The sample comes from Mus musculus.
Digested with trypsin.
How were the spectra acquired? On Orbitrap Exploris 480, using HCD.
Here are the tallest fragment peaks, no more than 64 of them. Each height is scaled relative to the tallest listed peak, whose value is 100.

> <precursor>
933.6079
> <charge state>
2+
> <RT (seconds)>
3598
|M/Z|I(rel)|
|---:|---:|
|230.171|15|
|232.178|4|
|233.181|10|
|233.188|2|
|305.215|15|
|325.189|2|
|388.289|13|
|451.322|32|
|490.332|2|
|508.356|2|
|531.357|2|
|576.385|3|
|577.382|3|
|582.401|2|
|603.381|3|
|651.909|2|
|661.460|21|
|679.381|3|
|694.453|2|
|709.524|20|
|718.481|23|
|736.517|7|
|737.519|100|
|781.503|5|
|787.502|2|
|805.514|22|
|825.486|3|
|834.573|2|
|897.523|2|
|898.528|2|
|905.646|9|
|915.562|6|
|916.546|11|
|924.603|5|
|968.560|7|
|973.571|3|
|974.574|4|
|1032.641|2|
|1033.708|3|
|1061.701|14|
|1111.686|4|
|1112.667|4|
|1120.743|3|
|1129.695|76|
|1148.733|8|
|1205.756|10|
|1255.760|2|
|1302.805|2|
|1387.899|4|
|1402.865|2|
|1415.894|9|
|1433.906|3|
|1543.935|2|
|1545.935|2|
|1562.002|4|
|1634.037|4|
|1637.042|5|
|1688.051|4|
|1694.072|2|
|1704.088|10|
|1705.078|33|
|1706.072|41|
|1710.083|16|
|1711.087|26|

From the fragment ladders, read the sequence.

With a charge of 2+, the precursor at m/z 933.6079 amounts to 1865.201 Da as a neutral molecule.

Reading the y ions from the C-terminus, with water plus a proton (19.018) as the start:
y1 451.322: +432.304 = K(+304.21)
y3 661.460: +210.138 = a gap that fits L/I + P (order open)
y4 718.481: +57.021 = G
y5 805.514: +87.033 = S
y7 1032.641: +227.127 = a gap that fits A + R, or L/I + N, or Q + V (order open)
y8 1129.695: +97.054 = P
From: last y ion; to: whole peptide (MH+); difference: 736.51 = K(+304.21) with the terminal +304.21

Start at 1.007 (a proton) and follow the b series from the N-terminus:
b1 737.519: +736.512 = K(+304.21) with the terminal +304.21
b2 834.573: +97.054 = P
b4 1061.701: +227.128 = a gap that fits A + R, or L/I + N, or Q + V (order open)
b5 1148.733: +87.032 = S
b6 1205.756: +57.023 = G
b7 1302.805: +97.049 = P
b8 1415.894: +113.089 = L/I
The last b ion falls 432.30 short of MH+ minus water, which corresponds to K(+304.21)

Partial sequence: (tmtpro)-K(tmtpro)P[227.128 Da]SGPLK(tmtpro). L stands for leucine or isoleucine, which have the same mass.

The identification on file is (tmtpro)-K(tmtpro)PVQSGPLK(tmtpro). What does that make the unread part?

VQ accounts for the 227.128 gap (calc. 227.127).
Its calculated mass is 1865.192 Da, and the precursor gives 1865.201.

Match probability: 99%
Marked peaks: 451.322 [y1] | 661.460 [y3] | 718.481 [y4] | 805.514 [y5] | 1032.641 [y7] | 1129.695 [y8] | 737.519 [b1] | 834.573 [b2] | 1061.701 [b4] | 531.357 [b4²⁺] | 1148.733 [b5] | 1205.756 [b6] | 603.381 [b6²⁺] | 1302.805 [b7] | 651.909 [b7²⁺] | 1415.894 [b8] | 787.502 [y5-H2O] | 915.562 [y6-H2O] | 916.546 [y6-NH3] | 1111.686 [y8-H2O] | 1112.667 [y8-NH3] | 709.524 [a1] | 905.646 [a3] | 1033.708 [a4] | 1120.743 [a5] | 1387.899 [a8] | 924.603 [p-H2O²⁺] | 325.189 [internal PVQ] | 305.215 [whole tag]